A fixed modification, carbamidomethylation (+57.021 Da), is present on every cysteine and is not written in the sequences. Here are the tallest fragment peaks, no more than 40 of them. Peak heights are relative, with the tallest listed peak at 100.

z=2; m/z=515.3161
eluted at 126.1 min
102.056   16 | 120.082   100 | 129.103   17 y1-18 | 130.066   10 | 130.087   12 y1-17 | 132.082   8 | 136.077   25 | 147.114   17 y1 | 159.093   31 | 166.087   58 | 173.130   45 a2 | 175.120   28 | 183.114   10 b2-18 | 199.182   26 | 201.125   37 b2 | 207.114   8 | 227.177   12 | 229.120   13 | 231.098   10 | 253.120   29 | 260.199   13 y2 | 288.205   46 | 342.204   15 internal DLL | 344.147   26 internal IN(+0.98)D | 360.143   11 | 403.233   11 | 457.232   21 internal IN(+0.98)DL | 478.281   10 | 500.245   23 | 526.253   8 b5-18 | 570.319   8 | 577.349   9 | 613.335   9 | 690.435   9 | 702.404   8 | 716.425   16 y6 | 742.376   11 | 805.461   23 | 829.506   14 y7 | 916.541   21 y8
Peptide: LSIN(+0.98)DLLIK
Match confidence: fairly high, 90%
Calculated mass: 1028.6118 Da
Explained intensity: 33%
Cleavages seen: 5 of 8
Source protein: Acetyltransferase component of pyruvate dehydrogenase complex (LAT1, Q5AGX8)
Protein positions: 300-308
Residues whose order the peaks leave open: N4-L7

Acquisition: The analysed material came from Candida albicans. Recorded for this sample: material: isolated mitochondria; extract: FASP trypsin digest. The digesting enzyme was trypsin. Instrument: LTQ Orbitrap Elite, HCD.